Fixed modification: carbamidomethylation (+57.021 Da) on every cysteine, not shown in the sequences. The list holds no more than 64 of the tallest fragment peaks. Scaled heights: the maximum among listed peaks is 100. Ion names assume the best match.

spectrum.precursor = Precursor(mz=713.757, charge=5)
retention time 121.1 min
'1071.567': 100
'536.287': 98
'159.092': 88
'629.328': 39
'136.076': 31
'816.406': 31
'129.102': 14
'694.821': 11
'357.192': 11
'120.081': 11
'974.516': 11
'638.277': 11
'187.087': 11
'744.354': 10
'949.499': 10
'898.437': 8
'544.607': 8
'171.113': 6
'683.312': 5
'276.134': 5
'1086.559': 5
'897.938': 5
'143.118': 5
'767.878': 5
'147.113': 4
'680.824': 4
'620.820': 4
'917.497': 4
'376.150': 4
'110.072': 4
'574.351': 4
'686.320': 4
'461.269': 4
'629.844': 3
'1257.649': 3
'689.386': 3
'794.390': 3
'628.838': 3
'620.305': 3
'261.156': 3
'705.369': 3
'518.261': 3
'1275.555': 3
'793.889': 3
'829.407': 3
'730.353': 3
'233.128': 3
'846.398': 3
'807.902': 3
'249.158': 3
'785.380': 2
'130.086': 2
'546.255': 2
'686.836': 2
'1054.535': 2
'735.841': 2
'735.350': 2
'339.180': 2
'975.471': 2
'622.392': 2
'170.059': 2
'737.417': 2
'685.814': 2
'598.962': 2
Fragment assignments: imm H at 110.072, imm F at 120.081, y1-H2O at 129.102, y1-NH3 at 130.086, imm Y at 136.076, y1 at 147.113, b2 at 276.134, int. PYD at 376.150, y14+++ at 544.607, int. PYDGI at 546.255, y15+++ at 598.962, b5 at 620.305, y5 at 622.392, y11++ at 628.838, b11++ at 638.277, int. PYDGIH at 683.312, b12-H2O++ at 685.814, b12++ at 694.821, b13-H2O++ at 735.350, b13-NH3++ at 735.841, y6 at 737.417, b13++ at 744.354, y13++ at 767.878, b14-NH3++ at 785.380, b14++ at 793.889, b14++ isotope at 794.390, y14++ at 816.406, b15++ at 829.407, b7 at 846.398, y15++ at 897.938, y15++ isotope at 898.437, y8 at 949.499, y9 at 1086.559, b11 at 1275.555
Leading candidate: FQTKDPEEQGDIVVALYPYDGIHPDDLSFKK, 0.99
PTMs: none
Calculated mass: 3563.7460 Da
Bonds covered: 17 of 30
Apparently also in the isolation window: GLWPGVEDLSLNK (2+), giving b2 at 171.113, y2 at 261.156, b3 at 357.192, y4 at 461.269, y6 at 689.386, y8 at 917.497, y9 at 974.516, y10 at 1071.567, y11 at 1257.649

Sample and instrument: The sample was prepared from Mus musculus. The sample: genotype: wild type; material: spleen; extract: integral membrane fraction (carbonate-extracted); time: adult. The digest was prepared with trypsin.